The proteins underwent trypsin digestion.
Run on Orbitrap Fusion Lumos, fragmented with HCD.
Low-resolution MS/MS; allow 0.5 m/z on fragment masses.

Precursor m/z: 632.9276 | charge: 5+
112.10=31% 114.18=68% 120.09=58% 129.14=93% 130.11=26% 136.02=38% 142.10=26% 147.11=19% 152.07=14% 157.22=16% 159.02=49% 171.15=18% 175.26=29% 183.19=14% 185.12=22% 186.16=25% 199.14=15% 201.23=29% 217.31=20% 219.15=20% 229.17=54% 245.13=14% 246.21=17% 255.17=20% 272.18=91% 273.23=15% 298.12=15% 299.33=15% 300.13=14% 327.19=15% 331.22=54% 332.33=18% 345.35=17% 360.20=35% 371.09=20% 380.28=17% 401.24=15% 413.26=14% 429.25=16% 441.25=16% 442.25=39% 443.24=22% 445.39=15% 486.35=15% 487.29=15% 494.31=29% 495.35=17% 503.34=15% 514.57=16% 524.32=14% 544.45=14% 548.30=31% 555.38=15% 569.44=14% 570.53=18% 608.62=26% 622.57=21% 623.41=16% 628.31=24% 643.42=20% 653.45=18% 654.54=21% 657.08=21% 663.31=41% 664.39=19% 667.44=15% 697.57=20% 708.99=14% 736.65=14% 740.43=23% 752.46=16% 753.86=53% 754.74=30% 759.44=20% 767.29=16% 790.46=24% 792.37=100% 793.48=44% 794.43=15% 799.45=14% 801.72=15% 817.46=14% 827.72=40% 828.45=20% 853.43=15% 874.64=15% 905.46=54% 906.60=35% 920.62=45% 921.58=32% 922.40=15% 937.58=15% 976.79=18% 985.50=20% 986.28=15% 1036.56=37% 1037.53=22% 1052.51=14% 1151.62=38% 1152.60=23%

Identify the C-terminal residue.
That is lysine (K).

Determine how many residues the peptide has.
26 residues long.

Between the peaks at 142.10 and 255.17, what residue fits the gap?
The difference is 113.07, which corresponds to leucine or isoleucine (L/I), residue mass 113.08.

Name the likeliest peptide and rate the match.
[Acetyl]-VLGKPQTDPTLEWFLSHC[Carbamidomethyl]HIHKYPSK (near certain)

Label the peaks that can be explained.
- 114.18: a1
- 120.09: imm. F
- 129.14: y1-H2O
- 136.02: imm. Y
- 142.10: b1
- 147.11: y1
- 159.02: imm. W
- 255.17: b2
- 331.22: y3
- 441.25: b8(2+)
- 494.31: y4
- 759.44: y6
- 827.72: y13(2+) or b14(2+)
- 920.62: y14(2+)